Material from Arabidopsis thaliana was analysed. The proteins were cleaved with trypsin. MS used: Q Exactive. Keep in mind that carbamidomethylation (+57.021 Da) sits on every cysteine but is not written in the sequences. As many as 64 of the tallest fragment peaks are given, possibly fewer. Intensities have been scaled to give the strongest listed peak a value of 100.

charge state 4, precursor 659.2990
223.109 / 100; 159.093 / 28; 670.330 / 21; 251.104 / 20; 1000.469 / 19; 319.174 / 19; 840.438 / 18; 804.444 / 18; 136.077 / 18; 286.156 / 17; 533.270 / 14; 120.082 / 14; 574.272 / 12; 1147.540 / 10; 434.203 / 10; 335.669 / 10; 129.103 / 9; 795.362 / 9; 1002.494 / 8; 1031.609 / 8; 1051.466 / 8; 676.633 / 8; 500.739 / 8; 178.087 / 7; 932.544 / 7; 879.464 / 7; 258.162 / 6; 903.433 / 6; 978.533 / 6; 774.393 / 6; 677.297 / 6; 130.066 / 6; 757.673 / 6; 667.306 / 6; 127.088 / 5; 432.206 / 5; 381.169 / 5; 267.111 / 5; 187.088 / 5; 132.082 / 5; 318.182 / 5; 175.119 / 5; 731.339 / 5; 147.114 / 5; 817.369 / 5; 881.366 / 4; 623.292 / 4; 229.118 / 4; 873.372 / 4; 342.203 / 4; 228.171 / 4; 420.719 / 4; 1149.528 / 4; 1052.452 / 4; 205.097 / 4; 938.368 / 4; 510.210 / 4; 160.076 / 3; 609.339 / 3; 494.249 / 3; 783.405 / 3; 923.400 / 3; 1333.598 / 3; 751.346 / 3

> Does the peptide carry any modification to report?
None to report.

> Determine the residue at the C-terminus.
R (arginine).

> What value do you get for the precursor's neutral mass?
2633.167 Da, obtained as 4 × (m/z − 1.00728).

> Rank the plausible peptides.
SYLGWHEQGDGAWFCGLHVDSGR
Assignment confidence: 0.99

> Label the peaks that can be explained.
120.08 immonium F | 136.08 immonium Y | 159.09 immonium W | 175.12 y1 | 223.11 a2 | 251.10 b2 | 267.11 internal-HE | 319.17 y3 | 335.67 y6++ | 381.17 internal-GWH | 420.72 y8++ | 434.20 y4 | 500.74 y9++ | 510.21 internal-GWHE | 533.27 y5 | 574.27 y10++ | 667.31 y11++ | 670.33 y6 | 676.63 y18+++ | 731.34 y13++ | 757.67 y20+++ | 783.41 y7 | 795.36 y21+++ | 817.37 y15++ | 840.44 y8 | 1000.47 y9 | 1051.47 b18++ | 1147.54 y10 | 1333.60 y11

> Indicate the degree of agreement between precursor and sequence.
The error is +6.2 ppm relative to the theoretical m/z of 659.2949.

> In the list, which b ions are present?
b2 and b18.

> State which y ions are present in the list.
y1, y3, y4, y5, y6, y7, y8, y9, y10, y11, y13, y15, y18, y20 and y21.

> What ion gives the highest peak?
The ion a2 gives the peak at m/z 223.109; it corresponds to the first 2 residues (SY), charge 1+, minus CO.